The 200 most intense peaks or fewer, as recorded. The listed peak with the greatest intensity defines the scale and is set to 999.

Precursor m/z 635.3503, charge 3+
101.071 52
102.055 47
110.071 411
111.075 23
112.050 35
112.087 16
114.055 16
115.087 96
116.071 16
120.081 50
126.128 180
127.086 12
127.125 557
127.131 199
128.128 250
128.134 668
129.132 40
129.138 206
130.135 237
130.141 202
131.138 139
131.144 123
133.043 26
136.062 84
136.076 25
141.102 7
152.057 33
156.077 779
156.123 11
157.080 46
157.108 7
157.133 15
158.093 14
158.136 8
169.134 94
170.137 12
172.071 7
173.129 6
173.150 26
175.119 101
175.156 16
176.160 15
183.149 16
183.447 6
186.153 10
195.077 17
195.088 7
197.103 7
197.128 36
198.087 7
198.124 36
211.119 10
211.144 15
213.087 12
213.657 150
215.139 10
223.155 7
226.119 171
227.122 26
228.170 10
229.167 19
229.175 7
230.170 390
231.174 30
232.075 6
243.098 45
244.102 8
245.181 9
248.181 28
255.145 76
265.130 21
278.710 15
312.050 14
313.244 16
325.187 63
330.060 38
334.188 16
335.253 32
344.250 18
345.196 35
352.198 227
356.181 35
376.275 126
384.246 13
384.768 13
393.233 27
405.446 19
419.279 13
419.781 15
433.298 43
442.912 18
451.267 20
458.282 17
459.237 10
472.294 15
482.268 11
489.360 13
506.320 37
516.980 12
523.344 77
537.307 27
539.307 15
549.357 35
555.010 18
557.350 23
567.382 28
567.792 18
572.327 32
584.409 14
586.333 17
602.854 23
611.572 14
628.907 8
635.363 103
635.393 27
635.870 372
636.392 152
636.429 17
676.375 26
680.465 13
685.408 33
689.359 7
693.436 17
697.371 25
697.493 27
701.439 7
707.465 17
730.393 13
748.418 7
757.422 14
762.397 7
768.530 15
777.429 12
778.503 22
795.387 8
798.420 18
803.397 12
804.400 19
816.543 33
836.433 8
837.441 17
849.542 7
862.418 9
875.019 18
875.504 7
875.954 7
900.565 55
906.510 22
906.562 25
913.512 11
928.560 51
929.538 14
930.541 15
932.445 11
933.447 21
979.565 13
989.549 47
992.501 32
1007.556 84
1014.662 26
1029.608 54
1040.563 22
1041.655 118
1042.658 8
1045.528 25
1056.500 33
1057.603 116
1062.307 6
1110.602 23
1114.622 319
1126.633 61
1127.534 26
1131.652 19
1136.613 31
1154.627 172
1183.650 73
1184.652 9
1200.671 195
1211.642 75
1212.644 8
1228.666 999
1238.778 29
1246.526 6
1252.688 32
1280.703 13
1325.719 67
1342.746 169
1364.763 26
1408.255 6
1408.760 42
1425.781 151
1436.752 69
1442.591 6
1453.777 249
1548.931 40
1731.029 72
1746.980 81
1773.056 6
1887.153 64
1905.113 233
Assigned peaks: [(156.077, "y1 +H"), (255.145, "y2 +V"), (352.198, "y3 +P"), (451.267, "y4 +V"), (676.375, "y6 +PQ"), (584.409, "b3 +[TMT6plex]-RVV"), (697.493, "b4 +I"), (768.530, "b5 +A"), (384.768, "b5++"), (928.560, "b6 +C[Carbamidomethyl]"), (1057.603, "b7 +E"), (1114.622, "b8 +G"), (1228.666, "b9 +N"), (1325.719, "b10 +P"), (1453.777, "b11 +Q"), (334.188, "y3-H2O"), (567.382, "b3-NH3"), (680.465, "b4-NH3"), (1211.642, "b9-NH3"), (1436.752, "b11-NH3"), (900.565, "a6"), (1029.608, "a7"), (1200.671, "a9"), (1425.781, "a11"), (169.134, "int VP-CO"), (172.071, "int GN"), (197.128, "int VP"), (198.124, "int PQ-CO"), (226.119, "int PQ"), (232.075, "int AC[Carbamidomethyl]"), (325.187, "int PQV"), (101.071, "Q immonium"), (102.055, "E immonium"), (110.071, "H immonium"), (112.087, "R-NH3 immonium"), (133.043, "C(cam) immonium"), (230.170, "intact tag"), (126.128, "reporter ion"), (127.125, "reporter ion"), (127.131, "reporter ion"), (128.128, "reporter ion"), (128.134, "reporter ion"), (129.132, "reporter ion"), (129.138, "reporter ion"), (130.135, "reporter ion"), (130.141, "reporter ion"), (131.138, "reporter ion"), (131.144, "reporter ion"), (111.075, "H immonium iso1"), (157.080, "y1 iso1"), (170.137, "int VP-CO iso1"), (227.122, "int PQ iso1"), (231.174, "intact tag iso1"), (1212.644, "b9-NH3 iso1")]
Proposed sequence: [TMT6plex]-RVVIAC[Carbamidomethyl]EGNPQVPVH (confidence 0.99)
Mods: a TMT 6/10/11-plex tag on the N-terminus and carbamidomethylation on C6; Chemical formula: C80[13C]4H139N24[15N]O23S; Bond coverage: 12 of 14; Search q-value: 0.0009; Organism: Homo sapiens

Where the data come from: Sample species: Homo sapiens. Sample details: material: esophageal biopsy; multiplexed: Barrett's esophagus, paired adjacent normal and non-Barrett's control biopsies. Protease: trypsin. Tandem mass spectra were obtained on Q Exactive HF-X. Charge deconvolution was applied to those fragments whose charge was readable.